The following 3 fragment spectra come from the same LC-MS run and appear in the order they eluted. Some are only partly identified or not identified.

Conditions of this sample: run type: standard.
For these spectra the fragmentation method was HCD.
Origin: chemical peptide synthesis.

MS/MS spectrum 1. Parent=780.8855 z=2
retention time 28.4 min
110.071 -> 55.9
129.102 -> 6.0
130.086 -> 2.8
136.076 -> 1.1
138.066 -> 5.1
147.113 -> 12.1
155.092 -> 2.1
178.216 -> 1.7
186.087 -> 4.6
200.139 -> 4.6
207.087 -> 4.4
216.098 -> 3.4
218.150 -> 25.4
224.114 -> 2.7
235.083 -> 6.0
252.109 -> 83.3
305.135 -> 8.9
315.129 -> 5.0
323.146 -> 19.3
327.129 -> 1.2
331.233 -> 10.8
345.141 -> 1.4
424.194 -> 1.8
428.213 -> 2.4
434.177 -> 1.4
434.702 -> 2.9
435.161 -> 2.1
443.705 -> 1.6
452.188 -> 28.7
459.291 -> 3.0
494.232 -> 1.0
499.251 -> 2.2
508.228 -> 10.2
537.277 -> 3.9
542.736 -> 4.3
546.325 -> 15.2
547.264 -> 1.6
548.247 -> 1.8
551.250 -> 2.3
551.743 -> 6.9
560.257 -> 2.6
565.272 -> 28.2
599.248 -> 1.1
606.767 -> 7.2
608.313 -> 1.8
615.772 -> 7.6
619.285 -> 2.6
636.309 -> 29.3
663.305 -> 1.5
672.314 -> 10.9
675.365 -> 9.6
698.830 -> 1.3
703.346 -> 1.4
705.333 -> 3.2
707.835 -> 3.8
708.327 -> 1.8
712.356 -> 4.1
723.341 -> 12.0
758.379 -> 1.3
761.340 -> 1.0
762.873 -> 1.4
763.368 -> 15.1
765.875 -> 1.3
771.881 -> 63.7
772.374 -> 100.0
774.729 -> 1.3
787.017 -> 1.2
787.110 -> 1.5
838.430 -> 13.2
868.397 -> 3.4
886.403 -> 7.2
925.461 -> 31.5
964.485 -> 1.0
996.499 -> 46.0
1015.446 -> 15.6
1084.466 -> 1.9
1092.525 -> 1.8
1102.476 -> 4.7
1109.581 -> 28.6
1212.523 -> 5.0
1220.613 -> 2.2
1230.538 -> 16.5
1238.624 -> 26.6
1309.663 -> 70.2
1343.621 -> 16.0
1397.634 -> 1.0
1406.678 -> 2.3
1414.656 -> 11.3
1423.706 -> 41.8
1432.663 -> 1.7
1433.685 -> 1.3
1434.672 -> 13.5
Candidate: HNAELASYESQIAK
ID confidence: confident, 99%
Formula: C67H105N19O24 | Intensity explained: 94% | Observed mass: 1559.756 Da | Residues the ladder does not order: none
Explained peaks: 772.374 = precursor-17^2+; 252.109 = b2; 1309.663 = y12; 771.881 = precursor-18^2+; 110.071 = immonium H; 996.499 = y9; 1423.706 = y13; 925.461 = y8; 636.309 = b6; 452.188 = b4; 1109.581 = y10; 565.272 = b5; 1238.624 = y11; 218.150 = y2; 323.146 = b3; 1230.538 = b11; 1343.621 = b12; 1015.446 = b9; 546.325 = y5; 838.430 = y7; 147.113 = y1; 723.341 = b7; 1414.656 = b13; 672.314 = b12^2+; 331.233 = y3; 508.228 = b9^2+; 675.365 = y6; 305.135 = b3-18; 615.772 = b11^2+; 606.767 = b11-18^2+; 886.403 = b8; 551.743 = b10^2+; 235.083 = b2-17; 129.102 = y1-18; 1212.523 = b11-18; 315.129 = internal-NAE; 1102.476 = b10; 200.139 = y2-18; 186.087 = internal-NA; 542.736 = b10-18^2+; 712.356 = y13^2+; 537.277 = a5; 707.835 = b13^2+; 868.397 = b8-18; 216.098 = internal-SQ; 705.333 = b7-18; 459.291 = y4; 434.702 = b8-18^2+; 130.086 = y1-17; 224.114 = a2; 619.285 = b6-17; 428.213 = internal-NAEL; 1406.678 = y13-17; 1220.613 = y11-18; 435.161 = b4-17; 1084.466 = b10-18; 548.247 = b5-17; 608.313 = a6; 424.194 = a4; 443.705 = b8^2+; 547.264 = b5-18; 663.305 = b12-18^2+; 703.346 = y13-18^2+; 345.141 = internal-ESQ; 434.177 = b4-18; 698.830 = b13-18^2+; 327.129 = internal-ESQ-18; 136.076 = immonium Y; 1397.634 = b13-17

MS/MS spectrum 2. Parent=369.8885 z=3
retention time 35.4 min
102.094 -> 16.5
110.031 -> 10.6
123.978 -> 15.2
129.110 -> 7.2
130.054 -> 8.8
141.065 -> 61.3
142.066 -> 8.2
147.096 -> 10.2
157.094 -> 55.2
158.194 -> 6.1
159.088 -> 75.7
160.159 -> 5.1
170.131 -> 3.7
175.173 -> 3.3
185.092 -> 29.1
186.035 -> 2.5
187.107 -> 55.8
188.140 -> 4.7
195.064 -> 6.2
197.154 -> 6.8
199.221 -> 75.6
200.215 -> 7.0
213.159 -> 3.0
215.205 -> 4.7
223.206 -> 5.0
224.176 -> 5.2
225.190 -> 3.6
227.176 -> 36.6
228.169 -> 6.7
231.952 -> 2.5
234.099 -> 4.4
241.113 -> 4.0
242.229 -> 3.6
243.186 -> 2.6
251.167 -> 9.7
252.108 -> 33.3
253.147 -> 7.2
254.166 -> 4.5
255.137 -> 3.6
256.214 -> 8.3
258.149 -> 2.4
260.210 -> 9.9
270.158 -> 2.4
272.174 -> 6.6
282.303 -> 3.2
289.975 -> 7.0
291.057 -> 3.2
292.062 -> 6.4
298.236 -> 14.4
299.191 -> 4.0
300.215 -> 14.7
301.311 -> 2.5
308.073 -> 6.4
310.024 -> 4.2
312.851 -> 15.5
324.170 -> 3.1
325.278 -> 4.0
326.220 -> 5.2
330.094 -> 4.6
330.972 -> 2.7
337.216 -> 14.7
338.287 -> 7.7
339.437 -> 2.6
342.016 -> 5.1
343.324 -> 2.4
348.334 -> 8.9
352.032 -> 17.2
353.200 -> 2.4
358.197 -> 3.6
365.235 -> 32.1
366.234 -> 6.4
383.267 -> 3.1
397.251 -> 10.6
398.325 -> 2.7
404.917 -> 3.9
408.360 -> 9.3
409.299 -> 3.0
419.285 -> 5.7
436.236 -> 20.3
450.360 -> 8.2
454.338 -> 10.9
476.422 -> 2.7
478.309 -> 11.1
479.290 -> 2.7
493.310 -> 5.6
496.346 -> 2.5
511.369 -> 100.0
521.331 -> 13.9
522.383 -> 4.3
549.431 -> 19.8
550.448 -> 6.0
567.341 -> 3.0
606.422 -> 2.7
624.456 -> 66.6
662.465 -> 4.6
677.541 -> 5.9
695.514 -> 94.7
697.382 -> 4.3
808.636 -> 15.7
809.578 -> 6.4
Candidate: GELLALGGHLK
ID confidence: tentative, 60%
Observed mass: 1106.644 Da
Explained peaks: 397.251 = y3

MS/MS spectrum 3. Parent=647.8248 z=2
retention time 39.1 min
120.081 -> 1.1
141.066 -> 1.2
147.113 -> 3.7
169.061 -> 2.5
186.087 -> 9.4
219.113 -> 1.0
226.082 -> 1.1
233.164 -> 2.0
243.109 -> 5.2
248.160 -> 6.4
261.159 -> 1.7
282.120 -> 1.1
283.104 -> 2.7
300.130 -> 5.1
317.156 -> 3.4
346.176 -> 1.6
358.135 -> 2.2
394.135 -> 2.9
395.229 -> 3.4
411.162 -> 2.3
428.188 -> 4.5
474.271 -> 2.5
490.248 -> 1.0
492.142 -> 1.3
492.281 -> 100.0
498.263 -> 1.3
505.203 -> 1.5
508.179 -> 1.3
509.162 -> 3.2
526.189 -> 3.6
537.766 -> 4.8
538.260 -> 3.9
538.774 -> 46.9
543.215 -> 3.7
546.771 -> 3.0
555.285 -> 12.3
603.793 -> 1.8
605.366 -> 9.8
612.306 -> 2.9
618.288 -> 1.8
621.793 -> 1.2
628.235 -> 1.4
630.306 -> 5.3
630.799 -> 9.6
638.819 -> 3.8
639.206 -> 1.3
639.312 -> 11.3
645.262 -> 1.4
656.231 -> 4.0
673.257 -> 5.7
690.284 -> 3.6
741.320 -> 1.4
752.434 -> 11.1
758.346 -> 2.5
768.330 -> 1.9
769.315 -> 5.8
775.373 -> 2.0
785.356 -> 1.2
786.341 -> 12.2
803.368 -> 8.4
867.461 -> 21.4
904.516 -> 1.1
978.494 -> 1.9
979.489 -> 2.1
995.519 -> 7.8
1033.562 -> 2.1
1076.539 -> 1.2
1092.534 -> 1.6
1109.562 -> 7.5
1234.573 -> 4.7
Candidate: ANNQDFIPFTK
ID confidence: confident, 99%
Formula: C59H87N15O18 | Intensity explained: 72% | Observed mass: 1293.635 Da | Residues the ladder does not order: none
Explained peaks: 492.281 = y4; 867.461 = y7; 555.285 = y9^2+; 786.341 = b7-17; 639.312 = precursor-17^2+; 752.434 = y6; 605.366 = y5; 186.087 = b2; 803.368 = b7; 995.519 = y8; 1109.562 = y9; 248.160 = y2; 673.257 = b6-17; 243.109 = internal-NQ; 300.130 = b3; 428.188 = b4; 638.819 = precursor-18^2+; 543.215 = b5; 147.113 = y1; 526.189 = b5-17; 690.284 = b6; 395.229 = y3; 546.771 = y9-17^2+; 612.306 = y10^2+; 283.104 = b3-17; 169.061 = b2-17; 474.271 = y4-18; 411.162 = b4-17; 358.135 = internal-NQD; 979.489 = y8-17 iso1; 233.164 = internal-FI-28; 775.373 = a7; 978.494 = y8-17; 603.793 = y10-17^2+; 261.159 = internal-FI; 1092.534 = y9-17; 346.176 = internal-PFT; 505.203 = internal-NQDF; 498.263 = y8^2+; 785.356 = b7-18; 120.081 = immonium F; 282.120 = b3-18